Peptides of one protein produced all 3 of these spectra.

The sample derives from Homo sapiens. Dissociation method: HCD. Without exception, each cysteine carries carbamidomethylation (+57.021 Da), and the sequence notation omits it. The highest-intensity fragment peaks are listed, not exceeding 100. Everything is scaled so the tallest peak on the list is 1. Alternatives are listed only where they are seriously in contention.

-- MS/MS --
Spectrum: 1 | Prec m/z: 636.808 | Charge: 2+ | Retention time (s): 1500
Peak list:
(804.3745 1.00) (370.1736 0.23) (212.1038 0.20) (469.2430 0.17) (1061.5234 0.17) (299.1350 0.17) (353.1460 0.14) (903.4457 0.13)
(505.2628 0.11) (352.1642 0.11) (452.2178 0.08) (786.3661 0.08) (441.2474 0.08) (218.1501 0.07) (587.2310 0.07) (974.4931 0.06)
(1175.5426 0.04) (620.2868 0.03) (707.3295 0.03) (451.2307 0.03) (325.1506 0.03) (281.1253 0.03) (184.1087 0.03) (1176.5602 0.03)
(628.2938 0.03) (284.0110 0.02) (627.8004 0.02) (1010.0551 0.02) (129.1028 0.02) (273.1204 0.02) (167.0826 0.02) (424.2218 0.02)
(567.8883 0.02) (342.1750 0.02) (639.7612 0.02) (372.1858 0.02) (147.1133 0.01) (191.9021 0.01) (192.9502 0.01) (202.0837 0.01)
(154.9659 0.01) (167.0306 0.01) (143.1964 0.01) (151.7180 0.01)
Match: PNSAVPSDGTEAK (99%)
Matched peaks: 129.1028 -> y1-H2O, 147.1133 -> y1, 184.1087 -> a2, 202.0837 -> NS internal, 212.1038 -> b2, 218.1501 -> y2, 273.1204 -> NSA internal, 281.1253 -> b3-H2O, 299.1350 -> b3, 352.1642 -> b4-H2O, 353.1460 -> b4-NH3, 370.1736 -> b4, 372.1858 -> NSAV internal, 441.2474 -> a5, 451.2307 -> b5-H2O, 469.2430 -> b5, 505.2628 -> y5, 587.2310 -> PSDGTE internal, 620.2868 -> y6, 627.8004 -> prec-H2O^2, 628.2938 -> prec-NH3^2, 707.3295 -> y7, 786.3661 -> y8-H2O, 804.3745 -> y8, 903.4457 -> y9, 974.4931 -> y10, 1061.5234 -> y11, 1175.5426 -> y12

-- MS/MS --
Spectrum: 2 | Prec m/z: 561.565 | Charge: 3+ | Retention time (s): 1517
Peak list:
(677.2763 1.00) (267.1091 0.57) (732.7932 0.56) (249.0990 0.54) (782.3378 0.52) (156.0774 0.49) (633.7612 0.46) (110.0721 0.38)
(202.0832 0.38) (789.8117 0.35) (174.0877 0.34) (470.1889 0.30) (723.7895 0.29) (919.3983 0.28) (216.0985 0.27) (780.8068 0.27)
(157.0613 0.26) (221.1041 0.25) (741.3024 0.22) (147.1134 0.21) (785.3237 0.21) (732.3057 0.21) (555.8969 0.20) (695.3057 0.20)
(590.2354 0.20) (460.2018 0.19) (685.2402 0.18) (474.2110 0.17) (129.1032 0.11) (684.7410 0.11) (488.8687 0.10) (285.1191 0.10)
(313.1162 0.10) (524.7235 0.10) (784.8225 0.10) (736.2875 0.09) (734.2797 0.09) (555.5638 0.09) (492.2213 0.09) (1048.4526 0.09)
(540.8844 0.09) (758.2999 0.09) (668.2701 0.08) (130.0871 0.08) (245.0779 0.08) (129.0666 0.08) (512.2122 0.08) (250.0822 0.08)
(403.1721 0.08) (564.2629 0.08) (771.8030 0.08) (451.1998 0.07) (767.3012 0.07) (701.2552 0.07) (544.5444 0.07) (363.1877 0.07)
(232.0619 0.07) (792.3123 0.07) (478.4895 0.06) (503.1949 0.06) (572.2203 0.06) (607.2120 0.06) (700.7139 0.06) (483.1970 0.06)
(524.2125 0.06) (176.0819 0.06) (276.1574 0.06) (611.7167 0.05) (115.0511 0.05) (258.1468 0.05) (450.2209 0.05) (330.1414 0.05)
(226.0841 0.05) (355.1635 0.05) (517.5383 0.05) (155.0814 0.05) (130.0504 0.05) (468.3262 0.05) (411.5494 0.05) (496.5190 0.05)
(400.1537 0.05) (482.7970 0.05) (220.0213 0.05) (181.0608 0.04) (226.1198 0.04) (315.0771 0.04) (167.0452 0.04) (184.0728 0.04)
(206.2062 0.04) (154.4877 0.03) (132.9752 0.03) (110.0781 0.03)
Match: NSQSSMEHSMNSSEK (99%)
Matched peaks: 110.0721 -> imm(H), 129.1032 -> y1-H2O, 130.0871 -> y1-NH3, 147.1134 -> y1, 174.0877 -> a2, 184.0728 -> b2-H2O, 202.0832 -> b2, 216.0985 -> SQ internal, 249.0990 -> EH-H2O internal, 258.1468 -> y2-H2O, 267.1091 -> EH internal, 276.1574 -> y2, 313.1162 -> b3-NH3, 330.1414 -> b3, 363.1877 -> y3, 450.2209 -> y4, 451.1998 -> y8-H2O^2, 460.2018 -> y8^2, 524.7235 -> y9^2, 555.5638 -> prec-H2O^3, 564.2629 -> y5, 633.7612 -> y11^2, 668.2701 -> y12-H2O^2, 677.2763 -> y12^2, 695.3057 -> y6, 732.3057 -> y13-H2O^2, 732.7932 -> y13-NH3^2, 741.3024 -> y13^2, 782.3378 -> y7, 784.8225 -> y14^2, 919.3983 -> y8

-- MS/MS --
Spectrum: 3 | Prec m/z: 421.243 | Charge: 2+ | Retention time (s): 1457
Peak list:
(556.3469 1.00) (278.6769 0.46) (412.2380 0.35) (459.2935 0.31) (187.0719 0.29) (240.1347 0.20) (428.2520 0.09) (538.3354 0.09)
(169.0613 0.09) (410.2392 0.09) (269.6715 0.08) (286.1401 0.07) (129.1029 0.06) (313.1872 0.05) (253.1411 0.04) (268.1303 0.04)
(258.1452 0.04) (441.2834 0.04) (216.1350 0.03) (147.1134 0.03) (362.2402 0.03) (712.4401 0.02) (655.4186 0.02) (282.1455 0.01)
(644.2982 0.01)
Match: EGVPPSKK (99%)
Matched peaks: 129.1029 -> y1-H2O, 147.1134 -> y1, 169.0613 -> b2-H2O, 187.0719 -> b2, 216.1350 -> SK internal, 258.1452 -> a3, 268.1303 -> b3-H2O, 269.6715 -> y5-H2O^2, 278.6769 -> y5^2, 282.1455 -> PPS internal, 286.1401 -> b3, 313.1872 -> PSK internal, 362.2402 -> y3, 410.2392 -> PPSK internal, 412.2380 -> prec-H2O^2, 441.2834 -> y4-H2O, 459.2935 -> y4, 538.3354 -> y5-H2O, 556.3469 -> y5, 655.4186 -> y6, 712.4401 -> y7

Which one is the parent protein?
B-cell CLL/lymphoma 7 protein family member A (BCL7A, Q4VC05).

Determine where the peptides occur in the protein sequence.
PNSAVPSDGTEAK (119-131), NSQSSMEHSMNSSEK (153-167), EGVPPSKK (190-197).

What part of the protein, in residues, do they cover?
36 of its 210 residues (17%).